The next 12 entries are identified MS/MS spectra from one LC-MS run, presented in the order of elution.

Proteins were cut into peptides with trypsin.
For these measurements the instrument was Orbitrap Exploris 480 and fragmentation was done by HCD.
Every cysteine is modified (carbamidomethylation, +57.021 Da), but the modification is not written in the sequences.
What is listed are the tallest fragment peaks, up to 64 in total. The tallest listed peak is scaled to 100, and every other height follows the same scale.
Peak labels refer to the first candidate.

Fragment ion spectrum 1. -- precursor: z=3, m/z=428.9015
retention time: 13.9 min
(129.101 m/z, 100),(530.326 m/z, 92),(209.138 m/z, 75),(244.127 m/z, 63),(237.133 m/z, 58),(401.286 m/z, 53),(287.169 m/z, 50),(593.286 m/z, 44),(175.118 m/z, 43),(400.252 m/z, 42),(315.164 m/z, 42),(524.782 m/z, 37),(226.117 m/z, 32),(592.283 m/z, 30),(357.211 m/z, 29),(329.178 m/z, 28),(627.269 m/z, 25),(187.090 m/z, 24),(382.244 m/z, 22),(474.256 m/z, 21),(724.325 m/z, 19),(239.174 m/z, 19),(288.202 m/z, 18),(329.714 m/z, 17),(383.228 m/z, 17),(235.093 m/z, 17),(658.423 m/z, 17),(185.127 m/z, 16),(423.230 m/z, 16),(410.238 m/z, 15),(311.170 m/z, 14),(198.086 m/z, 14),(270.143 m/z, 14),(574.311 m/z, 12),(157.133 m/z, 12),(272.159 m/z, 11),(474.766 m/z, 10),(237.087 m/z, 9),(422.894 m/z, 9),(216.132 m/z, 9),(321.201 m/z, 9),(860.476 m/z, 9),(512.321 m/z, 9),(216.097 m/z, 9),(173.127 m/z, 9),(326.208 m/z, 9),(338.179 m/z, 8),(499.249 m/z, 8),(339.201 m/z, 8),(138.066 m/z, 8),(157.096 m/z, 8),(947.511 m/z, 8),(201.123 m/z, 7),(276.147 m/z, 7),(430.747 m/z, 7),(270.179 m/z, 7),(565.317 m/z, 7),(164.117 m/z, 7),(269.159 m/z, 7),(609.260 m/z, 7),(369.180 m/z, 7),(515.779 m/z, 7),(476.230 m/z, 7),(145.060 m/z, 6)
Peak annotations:
* 175.12 = y1 +R
* 288.20 = y2 +L
* 401.29 = y3 +L
* 530.33 = y4 +E
* 658.42 = y5 +K
* 329.71 = y5^2
* 860.48 = y7 +SD
* 430.75 = y7^2
* 947.51 = y8 +S
* 474.26 = y8^2
* 524.78 = y9^2 +T
* 574.31 = y10^2 +V
* 237.13 = b2 +HV
* 338.18 = b3 +T
* 627.27 = b6 +SSD
* 499.25 = b9^2 +KEL
* 512.32 = y4-H2O
* 321.20 = y5-NH3^2
* 515.78 = y9-H2O^2
* 565.32 = y10-H2O^2
* 609.26 = b6-H2O
* 369.18 = b7-H2O^2
* 209.14 = a2
* 422.89 = p-H2O^3
* 423.23 = p-NH3^3
* 173.13 = internal VT-CO
* 201.12 = internal VT
* 216.13 = internal DK-CO
* 244.13 = internal DK
Hits:
  HVTSSDKELLR: 99%
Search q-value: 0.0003; Neutral mass: 1283.683 Da

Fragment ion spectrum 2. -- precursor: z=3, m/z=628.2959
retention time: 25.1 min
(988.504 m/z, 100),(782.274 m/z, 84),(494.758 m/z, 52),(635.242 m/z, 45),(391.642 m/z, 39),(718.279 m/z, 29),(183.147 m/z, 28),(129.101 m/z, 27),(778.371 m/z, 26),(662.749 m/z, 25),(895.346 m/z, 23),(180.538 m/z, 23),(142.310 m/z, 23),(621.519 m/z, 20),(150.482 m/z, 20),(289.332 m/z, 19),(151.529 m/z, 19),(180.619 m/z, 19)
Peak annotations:
* 778.37 = y6
* 988.50 = y8 +PI
* 494.76 = y8^2
* 635.24 = b5
* 782.27 = b6 +M[Oxidation]
* 391.64 = b6^2
* 129.10 = y1-H2O
* 718.28 = b6-CH4SO
Hits:
  M[Oxidation]RTDDM[Oxidation]LPICDKLDK: 90%
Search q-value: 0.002; Neutral mass: 1881.866 Da

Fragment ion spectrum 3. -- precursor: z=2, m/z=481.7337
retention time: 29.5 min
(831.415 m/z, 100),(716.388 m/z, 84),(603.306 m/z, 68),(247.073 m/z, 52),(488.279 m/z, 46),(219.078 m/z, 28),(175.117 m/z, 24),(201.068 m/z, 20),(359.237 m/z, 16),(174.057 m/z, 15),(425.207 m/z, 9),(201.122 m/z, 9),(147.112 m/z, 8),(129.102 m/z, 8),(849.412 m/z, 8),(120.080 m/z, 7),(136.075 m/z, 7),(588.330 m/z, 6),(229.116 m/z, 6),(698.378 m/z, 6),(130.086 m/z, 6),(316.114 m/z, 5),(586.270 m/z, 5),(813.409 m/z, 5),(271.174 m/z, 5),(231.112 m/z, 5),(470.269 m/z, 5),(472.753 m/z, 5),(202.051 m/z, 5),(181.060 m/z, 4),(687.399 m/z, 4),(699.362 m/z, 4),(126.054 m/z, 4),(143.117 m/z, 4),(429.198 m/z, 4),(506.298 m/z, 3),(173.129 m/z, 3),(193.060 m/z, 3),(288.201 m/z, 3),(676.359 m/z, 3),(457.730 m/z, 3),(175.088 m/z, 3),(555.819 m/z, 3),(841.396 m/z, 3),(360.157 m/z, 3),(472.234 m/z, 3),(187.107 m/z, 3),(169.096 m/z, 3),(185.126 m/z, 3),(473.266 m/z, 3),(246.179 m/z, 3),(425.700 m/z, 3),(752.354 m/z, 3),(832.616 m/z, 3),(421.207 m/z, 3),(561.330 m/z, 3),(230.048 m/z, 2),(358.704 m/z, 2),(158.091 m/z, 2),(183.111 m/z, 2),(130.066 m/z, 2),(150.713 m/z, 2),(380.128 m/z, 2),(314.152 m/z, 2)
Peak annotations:
* 175.12 = y1 +R
* 288.20 = y2 +I
* 359.24 = y3 +A
* 488.28 = y4 +E
* 603.31 = y5 +D
* 716.39 = y6 +L
* 831.42 = y7 +D
* 247.07 = b2 +MD
* 360.16 = b3 +L
* 158.09 = y1-NH3
* 271.17 = y2-NH3
* 470.27 = y4-H2O
* 698.38 = y6-H2O
* 699.36 = y6-NH3
* 813.41 = y7-H2O
* 219.08 = a2
* 185.13 = internal AI
* 201.12 = internal DL-CO
* 229.12 = internal DL
* 316.11 = internal DEA
* 429.20 = internal LDEA
Hits:
  MDLDEAIR: 99%
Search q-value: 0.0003; Neutral mass: 961.453 Da

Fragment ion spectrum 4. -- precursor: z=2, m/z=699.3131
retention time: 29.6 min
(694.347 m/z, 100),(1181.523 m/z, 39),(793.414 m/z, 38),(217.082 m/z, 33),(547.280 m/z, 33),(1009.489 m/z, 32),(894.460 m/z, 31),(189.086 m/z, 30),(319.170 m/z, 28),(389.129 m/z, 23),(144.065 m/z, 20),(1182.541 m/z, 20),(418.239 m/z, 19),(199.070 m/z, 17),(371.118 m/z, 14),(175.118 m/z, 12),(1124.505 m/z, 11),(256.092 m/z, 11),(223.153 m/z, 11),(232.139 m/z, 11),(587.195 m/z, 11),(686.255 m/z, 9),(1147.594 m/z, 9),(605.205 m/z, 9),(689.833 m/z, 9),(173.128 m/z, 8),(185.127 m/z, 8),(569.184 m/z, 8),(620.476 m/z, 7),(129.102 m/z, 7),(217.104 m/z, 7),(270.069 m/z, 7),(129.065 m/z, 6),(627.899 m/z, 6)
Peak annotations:
* 175.12 = y1 +R
* 232.14 = y2 +G
* 319.17 = y3 +S
* 418.24 = y4 +V
* 547.28 = y5 +E
* 694.35 = y6 +F
* 793.41 = y7 +V
* 894.46 = y8 +T
* 1009.49 = y9 +D
* 1124.51 = y10 +D
* 1181.52 = y11 +G
* 217.08 = b2 +DT
* 389.13 = b4 +GD
* 605.21 = b6 +DT
* 199.07 = b2-H2O
* 256.09 = b3-H2O
* 371.12 = b4-H2O
* 587.20 = b6-H2O
* 686.26 = b7-H2O
* 189.09 = a2
Hits:
  DTGDDTVFEVSGR: 99%
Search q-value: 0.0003; Neutral mass: 1396.612 Da

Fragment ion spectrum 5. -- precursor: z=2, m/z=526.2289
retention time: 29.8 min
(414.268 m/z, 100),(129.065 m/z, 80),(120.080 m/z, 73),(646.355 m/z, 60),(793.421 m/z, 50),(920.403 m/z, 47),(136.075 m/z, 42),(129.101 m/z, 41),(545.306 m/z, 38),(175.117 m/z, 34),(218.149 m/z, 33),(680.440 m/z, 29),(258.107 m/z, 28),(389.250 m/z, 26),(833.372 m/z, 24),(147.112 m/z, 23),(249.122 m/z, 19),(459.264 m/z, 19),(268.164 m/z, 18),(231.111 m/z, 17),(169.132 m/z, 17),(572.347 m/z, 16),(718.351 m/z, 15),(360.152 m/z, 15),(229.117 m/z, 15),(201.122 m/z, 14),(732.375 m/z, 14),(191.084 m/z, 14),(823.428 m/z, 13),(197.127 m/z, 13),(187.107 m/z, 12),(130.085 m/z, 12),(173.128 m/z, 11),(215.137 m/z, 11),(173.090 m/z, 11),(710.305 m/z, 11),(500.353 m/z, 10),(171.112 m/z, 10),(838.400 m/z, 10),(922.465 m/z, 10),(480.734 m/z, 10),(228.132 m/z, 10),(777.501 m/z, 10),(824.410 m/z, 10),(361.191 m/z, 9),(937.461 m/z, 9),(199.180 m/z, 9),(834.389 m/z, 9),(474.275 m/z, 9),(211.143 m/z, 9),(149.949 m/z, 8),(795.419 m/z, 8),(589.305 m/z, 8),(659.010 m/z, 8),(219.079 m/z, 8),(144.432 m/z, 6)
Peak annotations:
* 175.12 = y1 +R
* 361.19 = y2 +W
* 474.28 = y3 +I
* 589.31 = y4 +D
* 718.35 = y5 +E
* 833.37 = y6 +D
* 920.40 = y7 +S
* 219.08 = b2 +MS
* 191.08 = a2
Hits:
  MSDEDIWR: 90%
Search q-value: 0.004; Neutral mass: 1050.443 Da

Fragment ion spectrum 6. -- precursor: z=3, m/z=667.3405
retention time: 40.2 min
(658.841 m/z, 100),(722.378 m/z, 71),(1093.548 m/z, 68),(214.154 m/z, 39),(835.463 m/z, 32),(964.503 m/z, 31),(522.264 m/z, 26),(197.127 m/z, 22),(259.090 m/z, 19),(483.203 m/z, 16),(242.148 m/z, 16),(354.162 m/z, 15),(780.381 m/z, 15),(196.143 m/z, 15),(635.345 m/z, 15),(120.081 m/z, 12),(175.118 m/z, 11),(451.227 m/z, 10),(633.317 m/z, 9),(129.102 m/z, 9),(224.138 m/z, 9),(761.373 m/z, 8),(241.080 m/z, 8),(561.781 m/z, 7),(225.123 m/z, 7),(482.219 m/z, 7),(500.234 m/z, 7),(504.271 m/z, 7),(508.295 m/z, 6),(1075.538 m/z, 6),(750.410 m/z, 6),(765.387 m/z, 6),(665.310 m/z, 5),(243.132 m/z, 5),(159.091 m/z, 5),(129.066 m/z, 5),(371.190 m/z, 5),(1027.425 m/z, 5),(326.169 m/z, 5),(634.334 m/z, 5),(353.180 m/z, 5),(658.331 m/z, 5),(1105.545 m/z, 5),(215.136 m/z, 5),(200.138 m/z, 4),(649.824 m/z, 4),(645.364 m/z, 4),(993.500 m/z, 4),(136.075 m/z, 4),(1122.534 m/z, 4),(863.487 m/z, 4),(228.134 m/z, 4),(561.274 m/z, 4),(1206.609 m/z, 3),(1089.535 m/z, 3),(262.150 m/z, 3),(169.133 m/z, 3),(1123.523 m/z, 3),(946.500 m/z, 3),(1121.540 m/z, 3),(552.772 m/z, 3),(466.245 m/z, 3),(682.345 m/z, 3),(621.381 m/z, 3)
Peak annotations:
* 175.12 = y1 +R
* 262.15 = y2 +S
* 504.27 = y4 +LE
* 633.32 = y5 +E
* 780.38 = y6 +F
* 993.50 = y8 +NV
* 1122.53 = y9 +E
* 561.78 = y9^2
* 765.39 = b6
* 1121.54 = b9 +IEN
* 561.27 = b9^2
* 120.08 = b2-H2O^2
* 552.77 = b9-NH3^2
Hits:
  KQEHELIENVFELESR: 90%
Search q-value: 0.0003; Neutral mass: 1999.000 Da

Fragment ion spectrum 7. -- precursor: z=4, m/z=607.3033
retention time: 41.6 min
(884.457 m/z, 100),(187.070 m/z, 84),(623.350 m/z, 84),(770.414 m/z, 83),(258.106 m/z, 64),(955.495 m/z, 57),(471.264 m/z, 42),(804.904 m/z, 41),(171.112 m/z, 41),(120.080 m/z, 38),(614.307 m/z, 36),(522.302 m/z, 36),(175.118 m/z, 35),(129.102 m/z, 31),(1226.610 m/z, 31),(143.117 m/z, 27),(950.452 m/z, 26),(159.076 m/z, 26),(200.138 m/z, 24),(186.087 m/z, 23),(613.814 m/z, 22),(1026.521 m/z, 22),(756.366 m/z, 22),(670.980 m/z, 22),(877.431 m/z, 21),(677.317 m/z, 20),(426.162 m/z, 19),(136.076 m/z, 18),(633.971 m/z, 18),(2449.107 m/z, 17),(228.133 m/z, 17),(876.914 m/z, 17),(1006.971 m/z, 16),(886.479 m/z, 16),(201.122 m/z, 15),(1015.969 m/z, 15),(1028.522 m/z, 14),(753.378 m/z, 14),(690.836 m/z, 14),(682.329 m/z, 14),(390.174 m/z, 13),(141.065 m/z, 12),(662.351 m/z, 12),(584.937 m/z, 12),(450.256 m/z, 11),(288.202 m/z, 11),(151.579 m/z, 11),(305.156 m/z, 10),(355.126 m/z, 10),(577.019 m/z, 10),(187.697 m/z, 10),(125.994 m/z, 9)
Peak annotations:
* 175.12 = y1 +R
* 471.26 = y4 +PQA
* 1028.52 = y8
* 1226.61 = y10 +PT
* 613.81 = y10^2
* 682.33 = y11^2 +H
* 876.91 = y14^2 +NQF
* 584.94 = y14^3
* 950.45 = y15^2 +F
* 633.97 = y15^3
* 171.11 = b2 +VA
* 690.84 = b12-H2O^2
* 143.12 = a2
* 390.17 = internal FNQ
* 120.08 = imm(F)
Hits:
  VANLEFNQFHPTCLFHPQAR: 90%
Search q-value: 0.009; Neutral mass: 2425.184 Da

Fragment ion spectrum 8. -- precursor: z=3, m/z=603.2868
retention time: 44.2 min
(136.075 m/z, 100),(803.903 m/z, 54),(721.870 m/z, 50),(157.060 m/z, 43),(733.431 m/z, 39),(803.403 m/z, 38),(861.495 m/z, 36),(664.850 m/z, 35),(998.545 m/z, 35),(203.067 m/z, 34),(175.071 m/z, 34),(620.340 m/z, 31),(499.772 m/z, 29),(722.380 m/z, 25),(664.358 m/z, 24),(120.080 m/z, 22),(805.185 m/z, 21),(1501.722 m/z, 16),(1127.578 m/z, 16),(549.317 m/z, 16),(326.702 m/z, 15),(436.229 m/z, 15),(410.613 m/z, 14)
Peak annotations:
* 436.23 = y3 +FNR
* 549.32 = y4 +L
* 620.34 = y5 +A
* 733.43 = y6 +L
* 861.50 = y7 +Q
* 998.55 = y8 +H
* 499.77 = y8^2
* 1127.58 = y9 +E
* 664.36 = y11^2 +SL
* 721.87 = y12^2 +D
* 803.40 = y13^2 +Y
* 203.07 = b2 +SD
* 1501.72 = b13-H2O
* 175.07 = a2
* 120.08 = imm(F)
* 136.08 = imm(Y)
* 803.90 = y13^2 iso1
Hits:
  SDYDSLEHQLALFNR: 90%
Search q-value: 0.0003; Neutral mass: 1806.839 Da

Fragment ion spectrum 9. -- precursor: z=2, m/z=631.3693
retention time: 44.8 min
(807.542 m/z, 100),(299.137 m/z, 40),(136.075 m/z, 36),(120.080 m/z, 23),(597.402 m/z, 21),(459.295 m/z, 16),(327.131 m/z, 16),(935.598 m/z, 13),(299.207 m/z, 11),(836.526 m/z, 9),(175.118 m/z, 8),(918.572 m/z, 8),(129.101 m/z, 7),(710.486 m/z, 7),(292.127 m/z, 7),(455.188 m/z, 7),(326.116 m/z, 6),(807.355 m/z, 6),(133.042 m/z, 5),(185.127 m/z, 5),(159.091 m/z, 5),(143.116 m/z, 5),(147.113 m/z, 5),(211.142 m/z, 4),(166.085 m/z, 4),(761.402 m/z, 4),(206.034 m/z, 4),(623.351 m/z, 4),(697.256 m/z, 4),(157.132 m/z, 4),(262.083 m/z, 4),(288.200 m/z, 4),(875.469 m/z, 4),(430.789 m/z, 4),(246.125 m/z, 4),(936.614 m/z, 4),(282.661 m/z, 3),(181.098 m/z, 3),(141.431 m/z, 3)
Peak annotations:
* 175.12 = y1 +R
* 288.20 = y2 +L
* 597.40 = y5 +PLV
* 299.21 = y5^2
* 710.49 = y6 +L
* 807.54 = y7 +P
* 935.60 = y8 +Q
* 327.13 = b2 +YY
* 455.19 = b3 +Q
* 875.47 = b7
* 918.57 = y8-NH3
* 299.14 = a2
* 211.14 = internal PL
* 292.13 = internal YQ
* 136.08 = imm(Y)
Hits:
  YYQPLPLVLR: 99%
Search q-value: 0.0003; Neutral mass: 1260.724 Da

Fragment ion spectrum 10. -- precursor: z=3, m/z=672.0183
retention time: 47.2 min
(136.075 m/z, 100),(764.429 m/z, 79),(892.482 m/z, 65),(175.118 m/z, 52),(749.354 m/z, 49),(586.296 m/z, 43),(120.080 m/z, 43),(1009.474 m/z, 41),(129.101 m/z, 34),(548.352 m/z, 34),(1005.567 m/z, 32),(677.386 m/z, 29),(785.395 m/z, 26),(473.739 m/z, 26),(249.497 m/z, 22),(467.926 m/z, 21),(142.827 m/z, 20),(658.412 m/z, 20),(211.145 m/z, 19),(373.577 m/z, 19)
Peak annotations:
* 175.12 = y1 +R
* 548.35 = y4 +LFI
* 677.39 = y5 +E
* 764.43 = y6 +S
* 892.48 = y7 +Q
* 1005.57 = y8 +L
* 586.30 = b5
* 749.35 = b6 +Y
* 1009.47 = b8 +PY
* 120.08 = imm(F)
* 136.08 = imm(Y)
Hits:
  YTHALYPYLQSELFIR: 99%
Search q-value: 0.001; Neutral mass: 2013.033 Da

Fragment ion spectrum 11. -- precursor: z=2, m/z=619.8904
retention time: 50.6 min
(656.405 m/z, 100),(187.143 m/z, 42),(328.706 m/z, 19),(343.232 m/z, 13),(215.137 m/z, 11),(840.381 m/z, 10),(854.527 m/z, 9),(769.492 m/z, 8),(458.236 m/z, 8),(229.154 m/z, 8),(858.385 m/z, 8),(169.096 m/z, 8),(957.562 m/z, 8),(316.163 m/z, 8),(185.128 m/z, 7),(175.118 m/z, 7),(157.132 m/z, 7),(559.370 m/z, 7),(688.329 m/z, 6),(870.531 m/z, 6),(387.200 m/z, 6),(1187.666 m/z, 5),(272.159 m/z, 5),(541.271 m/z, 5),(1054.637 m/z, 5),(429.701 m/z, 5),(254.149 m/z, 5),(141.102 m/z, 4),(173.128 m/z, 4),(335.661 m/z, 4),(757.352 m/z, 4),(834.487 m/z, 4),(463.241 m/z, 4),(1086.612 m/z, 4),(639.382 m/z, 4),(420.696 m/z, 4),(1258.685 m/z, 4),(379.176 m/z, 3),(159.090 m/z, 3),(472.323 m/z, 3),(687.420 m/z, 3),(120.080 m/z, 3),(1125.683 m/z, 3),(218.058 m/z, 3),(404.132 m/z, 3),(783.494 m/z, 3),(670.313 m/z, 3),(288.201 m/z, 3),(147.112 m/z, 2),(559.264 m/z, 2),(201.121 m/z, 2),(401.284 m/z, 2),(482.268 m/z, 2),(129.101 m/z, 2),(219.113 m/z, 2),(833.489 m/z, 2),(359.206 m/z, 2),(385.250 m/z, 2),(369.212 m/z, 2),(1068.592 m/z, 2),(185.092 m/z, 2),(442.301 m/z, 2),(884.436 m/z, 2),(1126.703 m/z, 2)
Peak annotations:
* 147.11 = y1 +K
* 343.23 = y3 +PV
* 442.30 = y4 +V
* 783.49 = y7 +DLL
* 854.53 = y8 +A
* 1054.64 = y10 +SI
* 1125.68 = y11 +A
* 185.13 = b2 +IA
* 272.16 = b3 +S
* 129.10 = y1-H2O
* 229.15 = y2-NH3
* 254.15 = b3-H2O
* 157.13 = a2
Hits:
  IASIADLLVPVK: 99%
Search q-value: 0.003; Neutral mass: 1237.766 Da

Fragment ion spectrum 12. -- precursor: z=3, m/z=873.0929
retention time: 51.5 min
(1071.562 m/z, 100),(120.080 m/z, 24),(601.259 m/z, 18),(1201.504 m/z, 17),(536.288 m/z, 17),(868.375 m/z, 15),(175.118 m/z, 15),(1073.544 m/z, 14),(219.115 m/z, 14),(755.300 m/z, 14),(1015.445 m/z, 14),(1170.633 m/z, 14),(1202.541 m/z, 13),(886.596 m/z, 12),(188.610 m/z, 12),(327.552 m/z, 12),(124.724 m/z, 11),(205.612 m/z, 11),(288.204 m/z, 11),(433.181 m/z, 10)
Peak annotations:
* 175.12 = y1 +R
* 288.20 = y2 +I
* 1071.56 = y9
* 536.29 = y9^2
* 1170.63 = y10 +V
* 755.30 = b6
* 868.38 = b7 +L
* 1015.45 = b8 +F
* 1201.50 = b10 +GE
* 601.26 = b10^2
* 120.08 = imm(F)
Hits:
  LHDMEELFGEVM[Oxidation]VPTEEVVEIR: 90%
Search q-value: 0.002; Neutral mass: 2616.257 Da